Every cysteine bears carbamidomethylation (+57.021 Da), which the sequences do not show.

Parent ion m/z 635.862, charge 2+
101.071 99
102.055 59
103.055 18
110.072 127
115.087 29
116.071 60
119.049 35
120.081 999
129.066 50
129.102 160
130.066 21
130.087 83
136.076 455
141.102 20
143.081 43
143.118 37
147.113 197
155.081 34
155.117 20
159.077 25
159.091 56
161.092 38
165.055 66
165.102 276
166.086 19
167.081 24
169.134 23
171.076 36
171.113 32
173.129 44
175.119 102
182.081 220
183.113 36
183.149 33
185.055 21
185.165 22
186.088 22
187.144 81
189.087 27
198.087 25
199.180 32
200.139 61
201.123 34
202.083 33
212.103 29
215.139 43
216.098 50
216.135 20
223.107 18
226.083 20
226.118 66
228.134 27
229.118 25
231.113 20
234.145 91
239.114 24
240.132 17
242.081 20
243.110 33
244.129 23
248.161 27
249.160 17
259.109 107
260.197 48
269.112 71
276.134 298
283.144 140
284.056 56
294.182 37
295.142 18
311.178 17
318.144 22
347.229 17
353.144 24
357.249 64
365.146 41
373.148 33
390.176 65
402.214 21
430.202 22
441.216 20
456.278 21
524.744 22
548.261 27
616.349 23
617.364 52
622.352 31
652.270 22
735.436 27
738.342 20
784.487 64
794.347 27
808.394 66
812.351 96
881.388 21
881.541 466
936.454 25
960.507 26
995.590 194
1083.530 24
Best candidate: FQNPPQSLVLK (prob. 0.99)
Molecular formula: C59H95N15O16; Calculated monoisotopic mass: 1269.7081 Da; Explained intensity: 41%; Bonds covered: 5 of 10; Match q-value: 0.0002; From protein: Laminin subunit alpha-5 isoform X1 (lama5, A0AC58IIP2); Protein positions: 1211-1221; Order taken from the database: F1-Q2, P5-V9
Fragment assignments: 120.081 imm F, 881.541 y8, 276.134 b2, 147.113 y1, 995.590 y9, 129.102 y1-18, 259.109 b2-17, 101.071 imm Q, 130.087 y1-17, 390.176 b3, 784.487 y7, 260.197 y2, 373.148 b3-17, 622.352 int(PPQSLV)

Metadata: Sample from Danio rerio. Recorded for this sample: material: larval heads. Protease used: trypsin. The mass spectrometer used for acquisition was Q Exactive. The software merged each recognised isotope cluster into one peak at charge 1.